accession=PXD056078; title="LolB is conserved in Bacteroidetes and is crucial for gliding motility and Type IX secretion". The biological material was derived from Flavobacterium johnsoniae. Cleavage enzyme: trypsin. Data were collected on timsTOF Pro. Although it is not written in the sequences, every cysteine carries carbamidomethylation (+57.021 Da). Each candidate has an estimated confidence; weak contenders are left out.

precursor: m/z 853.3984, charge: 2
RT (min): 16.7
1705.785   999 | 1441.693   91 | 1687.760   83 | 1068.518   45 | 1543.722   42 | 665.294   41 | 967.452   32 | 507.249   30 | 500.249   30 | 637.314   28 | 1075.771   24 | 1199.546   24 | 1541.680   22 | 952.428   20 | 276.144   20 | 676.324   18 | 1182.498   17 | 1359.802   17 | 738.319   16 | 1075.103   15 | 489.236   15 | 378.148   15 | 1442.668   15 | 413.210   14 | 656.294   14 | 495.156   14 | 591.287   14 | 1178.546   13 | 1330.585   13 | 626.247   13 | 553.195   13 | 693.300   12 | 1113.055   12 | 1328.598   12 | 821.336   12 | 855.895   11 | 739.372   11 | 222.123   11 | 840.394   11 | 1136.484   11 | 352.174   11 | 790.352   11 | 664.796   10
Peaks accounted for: 413.210 (y(3) +HEK), 500.249 (y(4) +S), 637.314 (y(5) +H), 967.452 (y(8) +QTT), 1068.518 (y(9) +T), 1199.546 (y(10) +M), 1328.598 (y(11) +E), 664.796 (y(11) 2+), 1441.693 (y(12) +I), 507.249 (b(4)), 1182.498 (y(10)-NH3), 591.287 (y(10)-H2O 2+), 656.294 (y(11)-NH3 2+), 489.236 (b(4)-H2O), 1541.680 (b(13)-H2O), 1705.785 (precursor)
Best candidate: YTIEMTQTTHSHEK - secure, 99%
Molecular formula: C72H112N20O26S
Calculated monoisotopic mass: 1704.7777 Da
Error: +2.6 ppm
Share of listed intensity explained: 73%
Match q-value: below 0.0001
Source protein: Heavy metal translocating P-type ATPase (Fjoh_3074, A5FFC0)
Residues: 63-76
Taxon: Flavobacterium johnsoniae
Precursor neutral mass: 1704.782 Da